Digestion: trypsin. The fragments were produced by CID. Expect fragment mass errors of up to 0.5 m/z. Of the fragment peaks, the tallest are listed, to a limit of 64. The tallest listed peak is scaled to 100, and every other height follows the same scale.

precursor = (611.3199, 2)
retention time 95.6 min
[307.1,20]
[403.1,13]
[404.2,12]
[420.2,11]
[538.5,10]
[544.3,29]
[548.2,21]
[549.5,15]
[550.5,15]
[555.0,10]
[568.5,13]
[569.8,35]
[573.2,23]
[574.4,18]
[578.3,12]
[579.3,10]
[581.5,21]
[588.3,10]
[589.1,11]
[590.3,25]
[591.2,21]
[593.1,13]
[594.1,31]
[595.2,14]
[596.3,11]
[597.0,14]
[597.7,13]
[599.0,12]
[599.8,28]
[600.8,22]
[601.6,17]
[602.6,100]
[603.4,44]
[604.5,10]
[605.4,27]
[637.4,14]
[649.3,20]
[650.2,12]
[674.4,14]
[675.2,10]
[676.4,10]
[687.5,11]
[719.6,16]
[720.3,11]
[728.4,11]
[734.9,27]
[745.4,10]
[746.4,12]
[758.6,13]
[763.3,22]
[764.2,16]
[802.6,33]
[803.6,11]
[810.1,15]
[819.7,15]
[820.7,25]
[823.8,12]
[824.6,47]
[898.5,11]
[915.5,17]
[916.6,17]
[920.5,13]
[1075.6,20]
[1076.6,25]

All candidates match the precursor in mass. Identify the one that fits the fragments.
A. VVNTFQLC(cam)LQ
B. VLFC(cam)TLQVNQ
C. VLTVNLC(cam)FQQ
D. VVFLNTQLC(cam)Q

Candidate D: VVFLNTQLC(cam)Q. Counting the matched b and y ions gives 3 for A, 2 for B, 1 for C and 10 for D.

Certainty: 99%
Peak assignments: 307.1 [y2]; 403.1 [y3-17]; 420.2 [y3]; 548.2 [y4]; 573.2 [b5]; 602.6 [prec-18(2+)]; 649.3 [y5]; 674.4 [b6]; 763.3 [y6]; 802.6 [b7]; 803.6 [b7 iso1]; 898.5 [b8-17]; 915.5 [b8]; 1075.6 [b9]